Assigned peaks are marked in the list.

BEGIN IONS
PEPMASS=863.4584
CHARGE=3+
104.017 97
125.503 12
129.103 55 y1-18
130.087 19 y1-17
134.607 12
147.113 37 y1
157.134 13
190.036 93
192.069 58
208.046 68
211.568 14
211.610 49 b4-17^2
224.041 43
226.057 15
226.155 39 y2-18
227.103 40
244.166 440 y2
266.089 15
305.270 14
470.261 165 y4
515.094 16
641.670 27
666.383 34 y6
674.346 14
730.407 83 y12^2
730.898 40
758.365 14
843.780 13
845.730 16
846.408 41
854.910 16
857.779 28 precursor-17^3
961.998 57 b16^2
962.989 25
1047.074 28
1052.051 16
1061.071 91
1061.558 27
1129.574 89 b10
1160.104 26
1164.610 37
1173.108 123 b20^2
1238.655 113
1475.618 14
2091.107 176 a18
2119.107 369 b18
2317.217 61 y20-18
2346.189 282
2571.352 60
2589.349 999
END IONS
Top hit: RPQGIPVHEDFRFETIPVPEPK
Reliability: uncertain, 60%
Measured neutral mass: 2587.353 Da

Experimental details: The sample was taken from Bacillus subtilis subsp. subtilis str. 168. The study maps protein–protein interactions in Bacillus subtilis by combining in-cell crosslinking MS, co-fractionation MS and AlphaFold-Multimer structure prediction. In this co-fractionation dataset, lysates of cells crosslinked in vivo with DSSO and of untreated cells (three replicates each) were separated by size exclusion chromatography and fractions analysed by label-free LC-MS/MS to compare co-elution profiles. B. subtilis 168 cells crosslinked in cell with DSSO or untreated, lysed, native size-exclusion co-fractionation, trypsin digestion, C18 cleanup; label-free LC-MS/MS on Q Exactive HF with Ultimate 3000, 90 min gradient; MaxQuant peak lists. Digest: trypsin.